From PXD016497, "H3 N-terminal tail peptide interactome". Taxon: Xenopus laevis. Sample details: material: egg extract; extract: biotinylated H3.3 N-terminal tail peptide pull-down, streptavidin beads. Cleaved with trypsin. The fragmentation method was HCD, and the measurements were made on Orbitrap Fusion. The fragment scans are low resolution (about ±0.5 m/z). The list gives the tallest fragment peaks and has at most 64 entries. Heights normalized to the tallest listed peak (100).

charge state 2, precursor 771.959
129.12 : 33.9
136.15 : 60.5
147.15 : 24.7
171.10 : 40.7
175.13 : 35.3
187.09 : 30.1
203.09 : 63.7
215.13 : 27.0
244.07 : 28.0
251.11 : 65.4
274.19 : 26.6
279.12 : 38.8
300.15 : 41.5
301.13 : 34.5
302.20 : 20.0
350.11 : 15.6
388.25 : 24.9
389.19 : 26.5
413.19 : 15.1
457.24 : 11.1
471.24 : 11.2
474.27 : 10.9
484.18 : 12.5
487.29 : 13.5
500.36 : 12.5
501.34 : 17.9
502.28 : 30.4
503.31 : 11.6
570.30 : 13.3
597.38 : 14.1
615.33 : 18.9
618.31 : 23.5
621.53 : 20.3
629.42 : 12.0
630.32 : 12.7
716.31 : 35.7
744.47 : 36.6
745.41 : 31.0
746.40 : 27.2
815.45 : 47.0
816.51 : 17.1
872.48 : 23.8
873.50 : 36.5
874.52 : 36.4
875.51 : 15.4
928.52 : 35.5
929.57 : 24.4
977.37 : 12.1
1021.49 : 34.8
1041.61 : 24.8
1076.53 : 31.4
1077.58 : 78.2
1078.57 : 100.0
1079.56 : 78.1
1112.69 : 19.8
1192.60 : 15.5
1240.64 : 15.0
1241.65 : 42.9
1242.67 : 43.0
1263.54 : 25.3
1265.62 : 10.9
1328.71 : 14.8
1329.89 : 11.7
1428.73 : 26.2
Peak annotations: 147.15 y(1) +K, 487.29 y(4) +QIV, 716.31 y(6) +TQ, 815.45 y(7) +V, 928.52 y(8) +L, 1041.61 y(9) +L, 1112.69 y(10) +A, 1241.65 y(11) +E, 621.53 y(11)^2, 1328.71 y(12) +S, 215.13 b(2) +IT, 502.28 b(5) +SEA, 129.12 y(1)-H2O, 413.19 b(4)-H2O, 484.18 b(5)-H2O, 187.09 a(2), 274.19 a(3), 474.27 a(5), 597.38 y(5)-H2O or b(6)-H2O, 615.33 b(6) or y(5), 503.31 b(5)+i, 816.51 y(7)+i, 929.57 y(8)+i, 1329.89 y(12)+i
Proposed sequence: ITSEALLVTQQIVK - almost certain, 99%
Calculated monoisotopic mass: 1541.9029 Da
Bonds covered: 9 of 13
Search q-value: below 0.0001
From protein: TATA-binding protein interacting (TIP20) domain-containing protein (XELAEV_18021187mg, A0A974D925)
Protein's organism: Xenopus laevis
Stretches of unproven order: I1-T2, T9-Q10, Q11-V13